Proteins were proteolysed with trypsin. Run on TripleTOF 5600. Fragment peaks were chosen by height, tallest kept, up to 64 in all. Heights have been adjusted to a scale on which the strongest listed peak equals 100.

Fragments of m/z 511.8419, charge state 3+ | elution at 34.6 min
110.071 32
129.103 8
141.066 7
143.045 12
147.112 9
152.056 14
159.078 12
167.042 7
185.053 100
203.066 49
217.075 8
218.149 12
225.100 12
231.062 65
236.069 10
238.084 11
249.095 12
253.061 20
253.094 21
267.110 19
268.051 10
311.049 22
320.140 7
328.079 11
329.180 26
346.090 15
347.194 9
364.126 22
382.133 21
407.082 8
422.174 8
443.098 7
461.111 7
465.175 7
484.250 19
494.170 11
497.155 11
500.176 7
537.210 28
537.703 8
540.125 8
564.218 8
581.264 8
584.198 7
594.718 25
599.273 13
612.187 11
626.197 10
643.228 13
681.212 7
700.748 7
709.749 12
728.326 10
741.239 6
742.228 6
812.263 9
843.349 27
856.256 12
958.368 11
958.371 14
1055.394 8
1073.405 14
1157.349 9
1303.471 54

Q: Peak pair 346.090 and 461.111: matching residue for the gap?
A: The match is aspartate (D): gap 115.021, residue mass 115.027.

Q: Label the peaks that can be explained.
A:
110.07	imm(H)
129.10	y1-H2O
147.11	y1
203.07	a2
218.15	y2
225.10	DH-CO internal
231.06	b2
253.09	DH internal
267.11	HE internal
328.08	b3-H2O
329.18	y3-H2O
346.09	b3
347.19	y3
364.13	EDH-H2O internal
382.13	EDH internal
422.17	y7^2
443.10	b4-H2O
461.11	b4
484.25	y4
537.21	y9^2
581.26	y5-H2O
594.72	y10^2
599.27	y5
643.23	y11-H2O^2
700.75	y12-H2O^2
709.75	y12^2
728.33	y6
843.35	y7
958.37	y8
1055.39	y9-H2O
1073.41	y9
1303.47	y11

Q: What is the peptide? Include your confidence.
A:
* DDDDDDDEDHEAK (high)

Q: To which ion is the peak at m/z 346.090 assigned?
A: The annotation at m/z 346.090 is b3, which stands for the first 3 residues (DDD), charge 1+.

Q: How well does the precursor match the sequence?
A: Calculated m/z: 511.8414; error: +1.0 ppm.